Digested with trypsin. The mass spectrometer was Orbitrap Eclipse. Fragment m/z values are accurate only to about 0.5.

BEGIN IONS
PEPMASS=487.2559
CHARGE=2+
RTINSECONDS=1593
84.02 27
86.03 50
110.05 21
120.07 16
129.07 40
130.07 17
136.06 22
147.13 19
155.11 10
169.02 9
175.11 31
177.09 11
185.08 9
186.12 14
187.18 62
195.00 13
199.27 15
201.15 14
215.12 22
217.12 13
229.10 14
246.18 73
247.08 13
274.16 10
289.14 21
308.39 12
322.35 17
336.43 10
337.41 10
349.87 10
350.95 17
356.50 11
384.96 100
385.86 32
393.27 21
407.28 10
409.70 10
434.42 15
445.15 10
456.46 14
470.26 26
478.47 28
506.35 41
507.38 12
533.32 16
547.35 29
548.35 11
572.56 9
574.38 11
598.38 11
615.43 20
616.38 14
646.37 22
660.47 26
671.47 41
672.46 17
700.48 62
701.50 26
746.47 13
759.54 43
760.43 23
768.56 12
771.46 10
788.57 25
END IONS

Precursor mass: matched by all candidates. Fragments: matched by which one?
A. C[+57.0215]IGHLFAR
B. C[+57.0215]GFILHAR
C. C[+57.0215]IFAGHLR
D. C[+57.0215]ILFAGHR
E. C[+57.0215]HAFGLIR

A.

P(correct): 0.99
Ions assigned: 175.11: y1; 393.27: y3; 506.35: y4; 322.35: y5(2+); 700.48: y6; 350.95: y6(2+); 407.28: y7(2+); 274.16: b2; 246.18: y2 or a2; 478.47: precursor-H2O(2+); 86.03: imm(L/I); 110.05: imm(H); 120.07: imm(F); 507.38: y4 isotope; 701.50: y6 isotope